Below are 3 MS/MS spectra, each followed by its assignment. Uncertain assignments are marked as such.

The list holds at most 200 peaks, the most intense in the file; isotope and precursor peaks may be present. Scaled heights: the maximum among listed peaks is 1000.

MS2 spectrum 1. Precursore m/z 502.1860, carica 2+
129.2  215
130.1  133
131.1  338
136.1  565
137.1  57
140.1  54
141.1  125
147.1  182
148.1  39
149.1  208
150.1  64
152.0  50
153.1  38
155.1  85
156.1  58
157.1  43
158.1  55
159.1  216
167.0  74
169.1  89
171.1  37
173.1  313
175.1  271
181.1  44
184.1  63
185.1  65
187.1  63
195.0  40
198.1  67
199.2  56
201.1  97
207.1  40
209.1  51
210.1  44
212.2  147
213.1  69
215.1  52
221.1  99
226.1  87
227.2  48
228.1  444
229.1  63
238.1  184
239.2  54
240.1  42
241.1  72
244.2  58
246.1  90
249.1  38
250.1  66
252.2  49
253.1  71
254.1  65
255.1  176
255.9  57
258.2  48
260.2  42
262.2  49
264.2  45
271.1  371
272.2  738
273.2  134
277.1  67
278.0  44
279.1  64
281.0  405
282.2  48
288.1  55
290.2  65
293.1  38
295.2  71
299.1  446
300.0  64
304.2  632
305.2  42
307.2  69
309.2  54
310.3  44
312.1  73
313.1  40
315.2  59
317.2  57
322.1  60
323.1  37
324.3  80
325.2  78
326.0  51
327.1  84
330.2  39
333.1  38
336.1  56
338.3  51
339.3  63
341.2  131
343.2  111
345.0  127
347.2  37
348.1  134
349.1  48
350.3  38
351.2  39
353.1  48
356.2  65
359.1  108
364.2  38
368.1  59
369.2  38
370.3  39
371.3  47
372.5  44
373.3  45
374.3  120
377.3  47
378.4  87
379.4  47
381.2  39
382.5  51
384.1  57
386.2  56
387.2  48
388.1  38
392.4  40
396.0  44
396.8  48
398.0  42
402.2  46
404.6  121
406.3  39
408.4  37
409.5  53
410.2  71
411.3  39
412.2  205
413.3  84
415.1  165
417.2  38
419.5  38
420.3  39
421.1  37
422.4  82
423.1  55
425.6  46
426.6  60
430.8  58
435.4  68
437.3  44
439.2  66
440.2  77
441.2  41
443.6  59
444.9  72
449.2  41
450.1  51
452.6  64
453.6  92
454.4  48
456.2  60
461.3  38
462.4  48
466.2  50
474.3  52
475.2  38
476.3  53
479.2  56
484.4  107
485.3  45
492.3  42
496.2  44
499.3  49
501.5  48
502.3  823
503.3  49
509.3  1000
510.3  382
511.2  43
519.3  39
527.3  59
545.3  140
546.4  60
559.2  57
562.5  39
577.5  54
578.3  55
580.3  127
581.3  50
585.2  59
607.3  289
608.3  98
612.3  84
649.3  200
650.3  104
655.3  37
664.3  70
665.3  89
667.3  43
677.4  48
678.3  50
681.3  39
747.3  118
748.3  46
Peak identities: 175.1 -> y1 +R | 272.2 -> y2 +P | 439.2 -> y3 +S[+79.9663] | 510.3 -> y4 +A | 607.3 -> y5 +P | 304.2 -> y5(2+) | 678.3 -> y6 +A | 159.1 -> b2 +SA | 341.2 -> y3-H3PO4 | 412.2 -> y4-H3PO4 | 509.3 -> y5-H3PO4 | 580.3 -> y6-H3PO4 | 747.3 -> y7-H3PO4 | 141.1 -> b2-H2O | 228.1 -> b3-H3PO4 | 131.1 -> a2 | 511.2 -> y4 M+1 | 581.3 -> y6-H3PO4 M+1 | 608.3 -> y5 M+1 | 748.3 -> y7-H3PO4 M+1
Potential peptides: {"SAS[+79.9663]APAS[+79.9663]PR": 0.95}
Protein's organism: Mus musculus | Neutral mass: 1002.357 Da

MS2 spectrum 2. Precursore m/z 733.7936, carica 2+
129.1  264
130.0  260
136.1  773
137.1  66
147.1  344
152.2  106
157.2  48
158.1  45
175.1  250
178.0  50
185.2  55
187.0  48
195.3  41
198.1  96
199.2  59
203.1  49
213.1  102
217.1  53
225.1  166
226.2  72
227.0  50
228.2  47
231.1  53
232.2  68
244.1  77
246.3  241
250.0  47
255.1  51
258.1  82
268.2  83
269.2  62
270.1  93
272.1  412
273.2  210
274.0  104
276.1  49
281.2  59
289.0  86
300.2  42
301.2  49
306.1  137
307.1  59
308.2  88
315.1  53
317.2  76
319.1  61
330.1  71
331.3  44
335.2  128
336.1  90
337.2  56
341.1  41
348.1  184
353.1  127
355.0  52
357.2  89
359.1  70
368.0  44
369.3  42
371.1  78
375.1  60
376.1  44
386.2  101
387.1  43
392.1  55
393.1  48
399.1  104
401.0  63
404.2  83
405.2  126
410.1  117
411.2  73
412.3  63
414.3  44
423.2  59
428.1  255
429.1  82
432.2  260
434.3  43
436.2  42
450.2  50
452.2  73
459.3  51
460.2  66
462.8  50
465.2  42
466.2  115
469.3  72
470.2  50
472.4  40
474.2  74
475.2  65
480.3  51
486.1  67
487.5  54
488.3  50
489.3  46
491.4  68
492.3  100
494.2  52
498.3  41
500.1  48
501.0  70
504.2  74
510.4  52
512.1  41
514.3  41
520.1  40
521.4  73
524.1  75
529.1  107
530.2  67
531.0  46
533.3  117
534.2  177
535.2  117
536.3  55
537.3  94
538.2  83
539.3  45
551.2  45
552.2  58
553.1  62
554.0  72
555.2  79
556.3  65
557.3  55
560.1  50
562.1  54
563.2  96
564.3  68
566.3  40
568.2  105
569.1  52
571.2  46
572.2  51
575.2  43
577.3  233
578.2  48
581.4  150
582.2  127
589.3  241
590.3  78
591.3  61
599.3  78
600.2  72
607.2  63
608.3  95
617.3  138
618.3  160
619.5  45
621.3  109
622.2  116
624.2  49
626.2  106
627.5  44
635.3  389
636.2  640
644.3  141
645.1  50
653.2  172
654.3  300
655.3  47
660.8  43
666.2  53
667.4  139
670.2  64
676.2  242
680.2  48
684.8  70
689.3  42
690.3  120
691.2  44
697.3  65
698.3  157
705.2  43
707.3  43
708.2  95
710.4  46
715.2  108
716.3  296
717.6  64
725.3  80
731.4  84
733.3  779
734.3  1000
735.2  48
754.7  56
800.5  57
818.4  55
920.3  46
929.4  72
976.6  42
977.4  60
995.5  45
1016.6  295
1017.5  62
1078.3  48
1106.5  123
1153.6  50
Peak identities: 147.1 -> y1 +K | 246.3 -> y2 +V | 375.1 -> y3 +E | 432.2 -> y4 +G | 644.3 -> y6 +PD | 731.4 -> y7 +S | 818.4 -> y8 +S | 353.1 -> b3 +QSH | 520.1 -> b4 +S[+79.9663] | 920.3 -> b8 | 129.1 -> y1-H2O | 414.3 -> y4-H2O | 800.5 -> y8-H2O | 1016.6 -> y10-H3PO4 | 1153.6 -> y11-H3PO4 | 577.3 -> y11-H3PO4(2+) | 198.1 -> b2-H2O | 335.2 -> b3-H2O | 551.2 -> b5-H3PO4 | 357.2 -> y3-H2O or y7-H2O(2+) | 626.2 -> y11(2+) or y6-H2O | 684.8 -> prec-H3PO4(2+) | 645.1 -> y6 M+1 | 1017.5 -> y10-H3PO4 M+1
Potential peptides: {"QSHS[+79.9663]ESSPDGEVK": 0.55, "QSHSES[+79.9663]SPDGEVK": 0.35, "QSHSESS[+79.9663]PDGEVK": 0.05}
Protein's organism: Mus musculus | Neutral mass: 1465.573 Da

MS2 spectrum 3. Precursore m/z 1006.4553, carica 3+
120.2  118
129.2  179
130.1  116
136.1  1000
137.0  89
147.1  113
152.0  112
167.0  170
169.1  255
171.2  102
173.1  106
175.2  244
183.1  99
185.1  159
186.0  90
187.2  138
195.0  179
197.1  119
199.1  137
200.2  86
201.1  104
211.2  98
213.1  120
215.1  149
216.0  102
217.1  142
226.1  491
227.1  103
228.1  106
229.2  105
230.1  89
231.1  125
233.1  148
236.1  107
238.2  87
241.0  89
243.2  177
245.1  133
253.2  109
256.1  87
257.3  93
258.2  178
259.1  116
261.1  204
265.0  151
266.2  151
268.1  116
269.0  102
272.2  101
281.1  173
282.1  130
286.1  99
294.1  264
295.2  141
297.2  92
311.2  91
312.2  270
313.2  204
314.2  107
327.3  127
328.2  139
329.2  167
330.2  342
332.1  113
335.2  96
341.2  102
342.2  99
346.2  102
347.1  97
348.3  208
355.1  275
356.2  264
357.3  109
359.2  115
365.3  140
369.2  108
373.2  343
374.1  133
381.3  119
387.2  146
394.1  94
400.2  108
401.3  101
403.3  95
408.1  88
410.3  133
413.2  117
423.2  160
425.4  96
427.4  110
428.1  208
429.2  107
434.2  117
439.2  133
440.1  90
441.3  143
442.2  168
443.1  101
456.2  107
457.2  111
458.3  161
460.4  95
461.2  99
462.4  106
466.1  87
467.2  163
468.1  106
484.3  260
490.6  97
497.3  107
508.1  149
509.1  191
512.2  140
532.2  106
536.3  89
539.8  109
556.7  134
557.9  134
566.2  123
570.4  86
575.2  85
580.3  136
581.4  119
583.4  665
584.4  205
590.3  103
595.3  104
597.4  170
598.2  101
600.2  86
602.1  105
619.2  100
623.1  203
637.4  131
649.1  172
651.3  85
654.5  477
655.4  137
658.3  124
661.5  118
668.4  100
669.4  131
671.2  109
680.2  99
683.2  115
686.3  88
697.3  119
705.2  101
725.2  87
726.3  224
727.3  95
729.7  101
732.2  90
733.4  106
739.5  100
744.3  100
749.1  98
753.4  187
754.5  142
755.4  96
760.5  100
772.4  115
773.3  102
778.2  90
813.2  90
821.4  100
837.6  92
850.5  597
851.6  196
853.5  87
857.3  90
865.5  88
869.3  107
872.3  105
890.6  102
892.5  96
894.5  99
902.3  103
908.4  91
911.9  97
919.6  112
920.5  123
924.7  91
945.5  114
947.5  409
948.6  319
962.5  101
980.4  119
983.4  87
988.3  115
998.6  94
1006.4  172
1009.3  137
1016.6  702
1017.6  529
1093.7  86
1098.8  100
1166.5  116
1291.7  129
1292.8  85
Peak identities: 175.2 -> y1 +R | 373.2 -> y3 +PT | 583.4 -> y5 +PL | 654.5 -> y6 +A | 753.4 -> y7 +V | 850.5 -> y8 +P | 261.1 -> b2 +EM | 332.1 -> b3 +A | 772.4 -> b7 | 869.3 -> b8 +P | 1016.6 -> y10-H3PO4 | 233.1 -> a2 | 584.4 -> y5 M+1 | 655.4 -> y6 M+1 | 851.6 -> y8 M+1 | 1017.6 -> y10-H3PO4 M+1
Potential peptides: {"EMAPQSQPQEELEMGSMPS[+79.9663]PVAPLPTR": 0.99}
Protein's organism: Mus musculus | Neutral mass: 3016.344 Da

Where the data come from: The material is from Mus musculus. These spectra were measured on Orbitrap Fusion Lumos. Fragment m/z values are accurate only to about 0.5.